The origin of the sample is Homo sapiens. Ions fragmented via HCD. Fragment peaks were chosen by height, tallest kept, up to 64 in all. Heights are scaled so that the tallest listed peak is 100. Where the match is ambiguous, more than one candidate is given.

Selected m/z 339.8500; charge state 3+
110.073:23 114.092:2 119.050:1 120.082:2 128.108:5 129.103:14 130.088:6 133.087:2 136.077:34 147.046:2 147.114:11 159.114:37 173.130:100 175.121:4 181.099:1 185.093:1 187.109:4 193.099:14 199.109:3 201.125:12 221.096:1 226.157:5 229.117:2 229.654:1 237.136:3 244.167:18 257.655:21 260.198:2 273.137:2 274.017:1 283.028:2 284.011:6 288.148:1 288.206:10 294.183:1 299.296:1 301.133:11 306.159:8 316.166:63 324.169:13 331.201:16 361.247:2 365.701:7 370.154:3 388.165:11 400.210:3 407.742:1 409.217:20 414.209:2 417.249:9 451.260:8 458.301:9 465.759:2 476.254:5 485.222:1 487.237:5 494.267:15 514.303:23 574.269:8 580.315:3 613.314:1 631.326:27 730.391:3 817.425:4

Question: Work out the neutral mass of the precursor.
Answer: The neutral mass is 1016.528 Da, from (m/z − 1.00728) × 3.

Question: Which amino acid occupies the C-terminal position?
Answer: Lysine (K)

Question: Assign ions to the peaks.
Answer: 110.073 [imm(H)], 129.103 [y1-H2O], 130.088 [y1-NH3], 136.077 [imm(Y)], 147.114 [y1], 159.114 [SV-CO internal], 173.130 [a2], 185.093 [SP internal], 187.109 [SV internal], 201.125 [b2], 226.157 [y2-H2O], 237.136 [VH internal], 244.167 [y2], 273.137 [HY-CO internal], 301.133 [HY internal], 306.159 [SVH-H2O internal], 316.166 [y5^2], 324.169 [SVH internal], 331.201 [y3], 365.701 [y6^2], 370.154 [HYS-H2O internal], 388.165 [HYS internal], 400.210 [y7-H2O^2], 409.217 [y7^2], 465.759 [y8^2], 476.254 [y4-H2O], 485.222 [HYSP internal], 487.237 [SVHY internal], 494.267 [y4], 613.314 [y5-H2O], 631.326 [y5], 730.391 [y6], 817.425 [y7]

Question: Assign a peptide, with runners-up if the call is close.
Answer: SLSVHYSPK - 0.90

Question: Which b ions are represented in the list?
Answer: b2.